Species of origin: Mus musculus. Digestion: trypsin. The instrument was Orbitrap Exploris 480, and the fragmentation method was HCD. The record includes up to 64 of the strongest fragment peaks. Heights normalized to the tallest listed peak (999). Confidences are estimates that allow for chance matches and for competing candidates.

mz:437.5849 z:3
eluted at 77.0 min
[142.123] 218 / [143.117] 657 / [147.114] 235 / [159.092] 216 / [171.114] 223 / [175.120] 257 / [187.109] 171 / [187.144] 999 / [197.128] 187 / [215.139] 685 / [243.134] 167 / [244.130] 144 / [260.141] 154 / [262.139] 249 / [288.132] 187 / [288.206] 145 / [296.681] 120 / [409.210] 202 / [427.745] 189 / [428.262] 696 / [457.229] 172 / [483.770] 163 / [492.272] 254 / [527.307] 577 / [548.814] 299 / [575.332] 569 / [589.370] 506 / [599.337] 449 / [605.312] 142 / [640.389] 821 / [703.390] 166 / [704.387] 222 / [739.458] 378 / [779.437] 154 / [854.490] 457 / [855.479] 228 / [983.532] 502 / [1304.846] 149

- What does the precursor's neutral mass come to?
  Evaluating 3 × (m/z − 1.00728) gives 1309.733 Da.

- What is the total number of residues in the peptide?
  The peptide has 11 residues.

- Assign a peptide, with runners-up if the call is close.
  ITLEDVISHRK - almost certain, 99%

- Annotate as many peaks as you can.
  147.114 y1, 187.144 a2, 197.128 b2-H2O, 215.139 b2, 243.134 int. LE, 427.745 y7^2+, 457.229 int. LEDV, 492.272 y8^2+, 527.307 y4, 548.814 y9^2+, 599.337 y10^2+, 640.389 y5, 739.458 y6, 854.490 y7, 983.532 y8

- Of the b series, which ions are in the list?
  b2.

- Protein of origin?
  Ras GTPase-activating-like protein IQGAP2 (Iqgap2, Q3UQ44), residues 840 to 850.